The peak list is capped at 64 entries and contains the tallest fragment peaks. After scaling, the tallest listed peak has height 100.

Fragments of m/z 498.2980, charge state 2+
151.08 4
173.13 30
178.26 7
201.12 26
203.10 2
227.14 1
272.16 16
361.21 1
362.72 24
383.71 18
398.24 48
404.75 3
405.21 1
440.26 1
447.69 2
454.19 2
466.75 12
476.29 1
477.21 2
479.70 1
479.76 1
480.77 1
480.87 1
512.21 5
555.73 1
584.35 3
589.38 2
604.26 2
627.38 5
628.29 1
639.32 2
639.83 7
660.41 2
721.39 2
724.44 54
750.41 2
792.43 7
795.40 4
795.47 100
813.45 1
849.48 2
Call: TVAPPQGVVK (0.99)
Modified residues: none; Formula: C45H78N12O13; Precursor mass error: +0.3 ppm; Matched intensity: 75%; Bond coverage: 5 of 9; From protein: Zinc finger and BTB domain-containing protein 12 (ZBTB12, Q9Y330); Protein positions: 255-264; Organism: Homo sapiens
Peaks accounted for: 795.47 (y8), 724.44 (y7), 398.24 (y8++), 173.13 (a2), 201.12 (b2), 362.72 (y7++), 272.16 (b3), 627.38 (y6), 750.41 (b8), 849.48 (b9)

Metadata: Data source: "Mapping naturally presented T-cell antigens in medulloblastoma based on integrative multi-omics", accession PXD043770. Sampled organism(s): Homo sapiens. The sample: material: brain tumor tissue; clinical group: medulloblastoma; extract: HLA class I immunoprecipitation (W6/32). Peptides analyzed as is, no protease digest. The spectra come from Orbitrap Fusion Lumos, and fragmentation was by CID.